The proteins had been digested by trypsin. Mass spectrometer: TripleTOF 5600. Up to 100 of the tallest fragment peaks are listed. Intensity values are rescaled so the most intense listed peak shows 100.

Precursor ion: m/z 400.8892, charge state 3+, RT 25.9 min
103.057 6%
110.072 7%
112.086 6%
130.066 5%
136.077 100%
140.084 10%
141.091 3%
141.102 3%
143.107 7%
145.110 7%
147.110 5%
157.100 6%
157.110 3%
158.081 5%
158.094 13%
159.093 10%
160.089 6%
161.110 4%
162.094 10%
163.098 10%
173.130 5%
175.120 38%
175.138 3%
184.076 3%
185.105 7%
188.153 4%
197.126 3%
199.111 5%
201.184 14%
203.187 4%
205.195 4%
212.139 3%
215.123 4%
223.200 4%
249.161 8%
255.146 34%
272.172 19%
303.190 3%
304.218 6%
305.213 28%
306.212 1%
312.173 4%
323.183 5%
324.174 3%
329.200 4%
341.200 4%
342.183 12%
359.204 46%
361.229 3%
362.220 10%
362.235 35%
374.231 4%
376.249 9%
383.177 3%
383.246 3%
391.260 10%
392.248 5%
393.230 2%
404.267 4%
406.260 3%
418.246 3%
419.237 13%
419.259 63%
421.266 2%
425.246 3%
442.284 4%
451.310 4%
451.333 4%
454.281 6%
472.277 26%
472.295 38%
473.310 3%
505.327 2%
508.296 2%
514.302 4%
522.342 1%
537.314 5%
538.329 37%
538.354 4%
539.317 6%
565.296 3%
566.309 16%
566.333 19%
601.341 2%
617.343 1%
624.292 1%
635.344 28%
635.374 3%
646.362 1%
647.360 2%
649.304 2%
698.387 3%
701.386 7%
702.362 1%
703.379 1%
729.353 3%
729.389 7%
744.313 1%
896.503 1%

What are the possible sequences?
(+304.21)-GGFYISPR (prob. 90%)

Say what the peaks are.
[(112.086, "R-NH3 immonium"), (136.077, "Y immonium"), (157.110, "y1-H2O"), (158.094, "y1-NH3"), (175.120, "y1"), (255.146, "y2-NH3"), (272.172, "y2"), (305.213, "tag ion"), (342.183, "y3-NH3"), (359.204, "y3"), (362.235, "b1"), (391.260, "a2"), (419.259, "b2"), (454.281, "y4-H2O"), (472.295, "y4"), (538.329, "a3"), (566.333, "b3"), (617.343, "y5-H2O"), (635.344, "y5"), (729.389, "b4")]